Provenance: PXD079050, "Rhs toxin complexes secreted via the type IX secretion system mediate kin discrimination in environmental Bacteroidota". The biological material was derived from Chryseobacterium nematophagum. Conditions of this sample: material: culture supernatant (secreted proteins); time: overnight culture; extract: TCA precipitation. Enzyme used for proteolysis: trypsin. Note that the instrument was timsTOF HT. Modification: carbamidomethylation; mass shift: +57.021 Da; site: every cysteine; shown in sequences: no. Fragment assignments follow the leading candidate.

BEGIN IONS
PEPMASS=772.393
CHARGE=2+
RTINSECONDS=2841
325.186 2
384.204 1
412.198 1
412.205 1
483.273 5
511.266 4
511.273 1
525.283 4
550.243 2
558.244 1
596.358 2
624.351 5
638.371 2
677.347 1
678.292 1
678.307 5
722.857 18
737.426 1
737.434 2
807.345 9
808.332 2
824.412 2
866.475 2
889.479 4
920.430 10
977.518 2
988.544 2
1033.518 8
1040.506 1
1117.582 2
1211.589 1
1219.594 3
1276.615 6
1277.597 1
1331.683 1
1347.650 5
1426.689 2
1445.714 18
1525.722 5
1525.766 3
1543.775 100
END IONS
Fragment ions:
325.186 → b4
412.198 → int(PAGW)
483.273 → a5
511.266 → b5
525.283 → int(PAGWL)
550.243 → y4
596.358 → a6
624.351 → b6
638.371 → int(PAGWLI)
678.307 → y5
722.857 → y12²⁺
737.434 → b7
807.345 → y6
866.475 → b8
920.430 → y7
977.518 → b9-NH3
1033.518 → y8
1211.589 → b11
1219.594 → y9
1276.615 → y10
1347.650 → y11
1426.689 → y12-H2O
1543.775 → parent
First choice: VPAGWLIEQCGWK
How sure: 0.99
Molecular formula: C72H106N18O18S
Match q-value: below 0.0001
Protein's organism: Chryseobacterium nematophagum
Precursor neutral mass: 1542.771 Da
Order not fixed by the main ion series: C10-G11, W12-K13